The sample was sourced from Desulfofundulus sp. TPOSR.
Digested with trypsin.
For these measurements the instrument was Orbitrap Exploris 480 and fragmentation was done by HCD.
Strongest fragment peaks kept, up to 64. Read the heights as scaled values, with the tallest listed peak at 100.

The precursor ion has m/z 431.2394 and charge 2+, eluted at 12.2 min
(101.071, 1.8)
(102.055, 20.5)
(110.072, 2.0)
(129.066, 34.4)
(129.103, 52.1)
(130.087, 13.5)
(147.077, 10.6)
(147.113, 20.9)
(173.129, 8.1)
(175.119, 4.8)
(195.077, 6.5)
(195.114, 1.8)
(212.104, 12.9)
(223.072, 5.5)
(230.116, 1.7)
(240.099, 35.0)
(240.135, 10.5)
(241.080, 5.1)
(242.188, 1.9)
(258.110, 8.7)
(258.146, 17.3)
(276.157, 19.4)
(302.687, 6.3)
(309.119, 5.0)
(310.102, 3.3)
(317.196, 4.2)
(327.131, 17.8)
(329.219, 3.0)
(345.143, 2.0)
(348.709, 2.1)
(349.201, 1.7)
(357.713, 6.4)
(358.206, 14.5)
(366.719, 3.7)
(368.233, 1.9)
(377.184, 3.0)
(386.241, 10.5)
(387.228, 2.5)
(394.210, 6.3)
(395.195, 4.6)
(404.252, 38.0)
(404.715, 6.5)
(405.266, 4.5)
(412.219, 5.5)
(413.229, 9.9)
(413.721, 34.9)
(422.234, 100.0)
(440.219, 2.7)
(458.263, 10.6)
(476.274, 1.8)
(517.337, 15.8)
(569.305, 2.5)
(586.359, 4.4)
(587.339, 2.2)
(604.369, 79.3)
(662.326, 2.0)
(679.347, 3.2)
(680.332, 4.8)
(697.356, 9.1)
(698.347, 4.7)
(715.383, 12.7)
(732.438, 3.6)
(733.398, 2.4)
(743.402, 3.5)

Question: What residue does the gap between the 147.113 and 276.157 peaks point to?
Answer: The spacing comes out at 129.044. That corresponds to glutamate (E), residue mass 129.043.

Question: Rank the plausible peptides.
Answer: EQSIKEK
Reliability: 99%

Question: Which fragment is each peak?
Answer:
ion	m/z
prec-18^2	422.234
y5	604.369
y1-18	129.103
y3	404.252
b2-18	240.099
y1	147.113
a1	102.055
y2	276.157
b3-18	327.131
y2-18	258.146
y4	517.337
y6-17^2	358.206
y1-17	130.087
internal-SIKE	458.263
y3-18	386.241
b6-18	697.356
b2	258.110
y6-18^2	357.713
y5^2	302.687
y5-18	586.359
y6^2	366.719
internal-SIK	329.219
b4-18	440.219
y3-17	387.228
y5-17	587.339
b3	345.143
internal-IK	242.188
imm Q	101.071
a2	230.116

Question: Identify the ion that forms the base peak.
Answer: At m/z 422.234 the ion is prec-18^2, which denotes the whole peptide after loss of water.

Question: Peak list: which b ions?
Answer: b2 and b3.

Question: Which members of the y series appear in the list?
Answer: y1, y2, y3, y4, y5 and y6.

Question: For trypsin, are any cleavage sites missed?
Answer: 1 left uncut: after K5.